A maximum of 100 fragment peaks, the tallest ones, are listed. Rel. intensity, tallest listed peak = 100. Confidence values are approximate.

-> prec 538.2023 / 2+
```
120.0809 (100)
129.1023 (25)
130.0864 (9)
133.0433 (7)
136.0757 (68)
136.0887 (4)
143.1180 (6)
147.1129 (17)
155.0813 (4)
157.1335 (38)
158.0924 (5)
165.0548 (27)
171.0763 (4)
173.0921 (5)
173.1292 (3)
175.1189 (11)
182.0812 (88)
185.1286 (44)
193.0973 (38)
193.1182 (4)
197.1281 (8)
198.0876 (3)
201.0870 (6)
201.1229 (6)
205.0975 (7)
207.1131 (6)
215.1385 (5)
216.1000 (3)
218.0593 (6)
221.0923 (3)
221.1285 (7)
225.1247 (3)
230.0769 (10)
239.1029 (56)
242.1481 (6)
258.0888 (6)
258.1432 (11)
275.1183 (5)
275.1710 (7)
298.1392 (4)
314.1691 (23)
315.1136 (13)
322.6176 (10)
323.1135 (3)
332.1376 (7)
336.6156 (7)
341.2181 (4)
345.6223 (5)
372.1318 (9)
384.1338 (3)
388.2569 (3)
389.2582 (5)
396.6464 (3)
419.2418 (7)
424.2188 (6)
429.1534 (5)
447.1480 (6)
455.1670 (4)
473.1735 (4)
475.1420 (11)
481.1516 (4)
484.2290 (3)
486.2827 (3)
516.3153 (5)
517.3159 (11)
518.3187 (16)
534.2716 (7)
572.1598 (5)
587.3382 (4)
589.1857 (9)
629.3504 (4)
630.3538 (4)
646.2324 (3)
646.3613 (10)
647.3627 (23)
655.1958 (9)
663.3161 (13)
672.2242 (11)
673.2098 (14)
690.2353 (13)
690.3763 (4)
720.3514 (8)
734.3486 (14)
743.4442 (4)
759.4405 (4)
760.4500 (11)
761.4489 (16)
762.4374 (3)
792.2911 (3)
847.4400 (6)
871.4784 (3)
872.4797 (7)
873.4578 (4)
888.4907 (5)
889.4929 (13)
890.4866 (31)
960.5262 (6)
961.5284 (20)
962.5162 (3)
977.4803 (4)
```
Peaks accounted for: 182.0812 -> y1 +Y; 239.1029 -> y2 +G; 218.0593 -> b2 +C(+57.02)G; 315.1136 -> b3 +P; 475.1420 -> b4 +C(+57.02); 589.1857 -> b5 +N; 690.2353 -> b6 +T; 221.0923 -> y2-H2O; 572.1598 -> b5-NH3; 672.2242 -> b6-H2O; 673.2098 -> b6-NH3; 133.0433 -> a1; 447.1480 -> a4; 372.1318 -> PC(+57.02)N internal; 429.1534 -> GPC(+57.02)N internal; 120.0809 -> imm(F); 136.0757 -> imm(Y)
Ranking:
  C(+57.02)GPC(+57.02)NTFGY (firm)
Precursor mass error: +0.1 ppm
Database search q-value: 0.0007
Residues whose order the peaks leave open: C1-G2

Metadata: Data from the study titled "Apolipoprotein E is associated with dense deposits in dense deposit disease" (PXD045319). Species of origin: Homo sapiens. Conditions of this sample: material: laser-microdissected glomeruli (FFPE kidney biopsy). The digestion used trypsin.